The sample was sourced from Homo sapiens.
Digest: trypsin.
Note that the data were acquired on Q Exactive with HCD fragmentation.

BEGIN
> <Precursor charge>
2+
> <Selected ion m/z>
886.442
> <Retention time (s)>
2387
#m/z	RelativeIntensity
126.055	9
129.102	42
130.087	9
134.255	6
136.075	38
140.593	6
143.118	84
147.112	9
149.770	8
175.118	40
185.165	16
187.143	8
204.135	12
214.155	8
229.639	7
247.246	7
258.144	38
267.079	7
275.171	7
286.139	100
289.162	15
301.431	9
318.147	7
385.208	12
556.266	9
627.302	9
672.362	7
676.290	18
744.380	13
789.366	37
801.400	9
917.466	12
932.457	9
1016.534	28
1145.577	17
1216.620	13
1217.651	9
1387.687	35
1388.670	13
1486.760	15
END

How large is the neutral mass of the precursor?
With 1.00728 as the proton mass, (m/z − 1.00728) × 2 = 1770.869 Da.

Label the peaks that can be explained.
143.118 → a1
175.118 → y1
258.144 → a2
286.139 → b2
289.162 → y2
385.208 → b3
556.266 → b5
627.302 → b6
676.290 → y5
789.366 → y6
801.400 → y14++
917.466 → y7
1016.534 → y8
1145.577 → y9
1216.620 → y10
1387.687 → y12
1486.760 → y13

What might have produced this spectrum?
{"[Carbamidomethyl]-LDVGNAEVKLEEENR": 0.90}

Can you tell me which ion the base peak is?
The ion observed at m/z 286.139 is b2. It represents the first 2 residues (LD), charge 1+.

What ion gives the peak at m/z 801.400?
The peak at m/z 801.400 is y14++: the last 14 residues (DVGNAEVKLEEENR), charge 2+.

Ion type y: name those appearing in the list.
y1, y2, y5, y6, y7, y8, y9, y10, y12, y13 and y14.

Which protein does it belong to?
B-cell receptor-associated protein 31 (BCAP31, P51572), residues 168 to 182.